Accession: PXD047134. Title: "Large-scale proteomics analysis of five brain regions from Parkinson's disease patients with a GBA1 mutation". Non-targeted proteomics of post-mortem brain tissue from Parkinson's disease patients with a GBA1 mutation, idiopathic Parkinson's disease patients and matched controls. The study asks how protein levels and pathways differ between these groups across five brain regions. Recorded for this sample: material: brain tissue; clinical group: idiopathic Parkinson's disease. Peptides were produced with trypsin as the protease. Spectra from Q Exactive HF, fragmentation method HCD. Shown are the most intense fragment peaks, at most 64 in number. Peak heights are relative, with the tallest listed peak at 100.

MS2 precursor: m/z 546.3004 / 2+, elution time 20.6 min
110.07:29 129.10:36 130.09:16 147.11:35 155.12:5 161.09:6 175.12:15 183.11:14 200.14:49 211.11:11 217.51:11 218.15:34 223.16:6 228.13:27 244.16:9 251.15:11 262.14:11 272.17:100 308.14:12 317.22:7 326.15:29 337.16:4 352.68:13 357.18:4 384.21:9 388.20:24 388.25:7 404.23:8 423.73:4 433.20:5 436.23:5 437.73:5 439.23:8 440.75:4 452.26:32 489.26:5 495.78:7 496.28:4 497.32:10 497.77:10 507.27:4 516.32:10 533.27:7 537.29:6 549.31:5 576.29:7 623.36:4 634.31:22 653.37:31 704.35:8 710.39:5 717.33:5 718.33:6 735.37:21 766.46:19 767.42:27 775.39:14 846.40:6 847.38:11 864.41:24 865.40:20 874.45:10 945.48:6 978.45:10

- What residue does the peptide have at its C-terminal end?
  K, lysine.

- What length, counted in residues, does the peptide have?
  10 residues long.

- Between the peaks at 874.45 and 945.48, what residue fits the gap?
  The residue matching the gap of 71.03 is alanine (A), residue mass 71.04.

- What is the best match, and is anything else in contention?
  TSHLHQAVAK
Certainty: 99%

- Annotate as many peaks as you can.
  [(110.07, "immonium H"), (129.10, "y1-H2O"), (130.09, "y1-NH3"), (147.11, "y1"), (161.09, "a2"), (200.14, "y2-H2O"), (218.15, "y2"), (223.16, "internal HL-CO"), (251.15, "internal HL"), (308.14, "b3-H2O"), (317.22, "y3"), (326.15, "b3"), (337.16, "internal HQA"), (352.68, "b6^2+"), (388.20, "b7^2+"), (388.25, "y4"), (436.23, "internal HQAV"), (437.73, "b8^2+"), (439.23, "b4"), (452.26, "y8^2+"), (495.78, "y9^2+"), (516.32, "y5"), (537.29, "precursor-H2O^2+"), (576.29, "b5"), (653.37, "y6"), (704.35, "b6"), (766.46, "y7"), (775.39, "b7"), (874.45, "b8"), (945.48, "b9")]

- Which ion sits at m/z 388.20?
  Peak at m/z 388.20, assigned b7^2+: the first 7 residues (TSHLHQA), charge 2+.

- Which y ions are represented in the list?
  y1, y2, y3, y4, y5, y6, y7, y8 and y9.